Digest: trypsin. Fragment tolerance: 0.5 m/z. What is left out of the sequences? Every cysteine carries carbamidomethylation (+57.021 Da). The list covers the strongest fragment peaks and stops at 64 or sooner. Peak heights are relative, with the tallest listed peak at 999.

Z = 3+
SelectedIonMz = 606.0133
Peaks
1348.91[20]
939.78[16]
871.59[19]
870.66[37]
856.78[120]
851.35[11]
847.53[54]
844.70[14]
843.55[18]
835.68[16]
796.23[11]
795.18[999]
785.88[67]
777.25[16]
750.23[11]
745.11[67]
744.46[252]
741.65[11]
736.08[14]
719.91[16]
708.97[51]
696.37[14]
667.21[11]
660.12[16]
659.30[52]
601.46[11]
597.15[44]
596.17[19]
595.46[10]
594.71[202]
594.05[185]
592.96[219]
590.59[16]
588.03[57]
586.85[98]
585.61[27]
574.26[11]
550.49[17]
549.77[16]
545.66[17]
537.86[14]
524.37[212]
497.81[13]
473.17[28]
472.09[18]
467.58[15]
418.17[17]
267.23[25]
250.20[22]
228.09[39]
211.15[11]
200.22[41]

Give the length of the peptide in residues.
A total of 18 residues.

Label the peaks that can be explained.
{"b5(2+)": 250.20, "y4": 473.17, "y16-H2O(3+)": 524.37, "y13(2+)": 659.30, "y14(2+)": 708.97, "y15(2+)": 744.46, "y16(2+)": 795.18}

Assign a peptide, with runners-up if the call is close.
NLTAVVQASGSSLDKVVK (firm)

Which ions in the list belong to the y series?
y4, y13, y14, y15 and y16.

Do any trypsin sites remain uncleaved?
1 skipped, after K15.